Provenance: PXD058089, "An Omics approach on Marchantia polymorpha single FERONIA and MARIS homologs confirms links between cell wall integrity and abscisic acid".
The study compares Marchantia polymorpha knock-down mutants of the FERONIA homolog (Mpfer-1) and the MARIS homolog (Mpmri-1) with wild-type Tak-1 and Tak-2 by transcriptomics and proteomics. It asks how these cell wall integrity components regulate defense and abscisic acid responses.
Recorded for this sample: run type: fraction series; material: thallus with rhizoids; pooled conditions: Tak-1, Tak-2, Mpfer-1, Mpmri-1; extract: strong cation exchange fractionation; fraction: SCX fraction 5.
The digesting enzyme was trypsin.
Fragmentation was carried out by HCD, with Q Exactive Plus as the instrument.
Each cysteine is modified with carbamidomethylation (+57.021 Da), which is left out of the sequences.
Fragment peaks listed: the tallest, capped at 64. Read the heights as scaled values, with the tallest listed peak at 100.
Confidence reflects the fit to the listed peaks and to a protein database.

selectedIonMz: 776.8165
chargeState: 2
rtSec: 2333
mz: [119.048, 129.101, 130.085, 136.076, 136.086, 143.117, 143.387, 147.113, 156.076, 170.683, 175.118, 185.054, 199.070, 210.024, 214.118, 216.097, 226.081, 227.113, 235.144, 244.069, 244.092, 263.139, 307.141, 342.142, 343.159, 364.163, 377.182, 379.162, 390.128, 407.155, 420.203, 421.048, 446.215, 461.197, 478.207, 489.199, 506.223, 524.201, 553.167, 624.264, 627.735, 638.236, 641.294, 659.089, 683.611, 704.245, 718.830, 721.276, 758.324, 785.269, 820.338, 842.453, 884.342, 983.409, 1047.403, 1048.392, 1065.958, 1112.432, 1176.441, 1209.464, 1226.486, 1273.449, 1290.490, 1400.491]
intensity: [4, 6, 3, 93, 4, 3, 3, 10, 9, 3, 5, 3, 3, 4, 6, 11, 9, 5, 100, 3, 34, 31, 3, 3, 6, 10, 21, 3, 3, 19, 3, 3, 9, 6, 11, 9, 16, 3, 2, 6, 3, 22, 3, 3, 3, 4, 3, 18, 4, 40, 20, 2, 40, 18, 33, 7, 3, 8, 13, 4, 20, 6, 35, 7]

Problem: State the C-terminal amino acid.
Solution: K = lysine.

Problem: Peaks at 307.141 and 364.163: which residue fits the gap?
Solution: Difference 57.022, in line with glycine (G) (residue mass 57.021).

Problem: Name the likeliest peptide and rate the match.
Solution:
1. YVNEYVM[+15.9949]CNGCK: high

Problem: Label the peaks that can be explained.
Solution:
ion	m/z
y1	147.113
y2	307.141
y3	364.163
y4	478.207
y5	638.236
y6	785.269
y7	884.342
y8	1047.403
y8^2	524.201
y9	1176.441
y10	1290.490
b2	263.139
b3	377.182
b4	506.223
y1-H2O	129.101
y1-NH3	130.085
y6-CH4SO	721.276
y7-CH4SO	820.338
y8-CH4SO	983.409
y10-CH4SO	1226.486
y10-NH3	1273.449
b4-NH3	489.199
a2	235.144
internal-VN	214.118
internal-NE-CO	216.097
internal-NE-H2O	226.081
internal-NE	244.092
internal-VNE	343.159
internal-NEY	407.155
imm(Y)	136.076

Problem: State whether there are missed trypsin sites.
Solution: Zero missed sites.

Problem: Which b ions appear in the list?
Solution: b2, b3 and b4.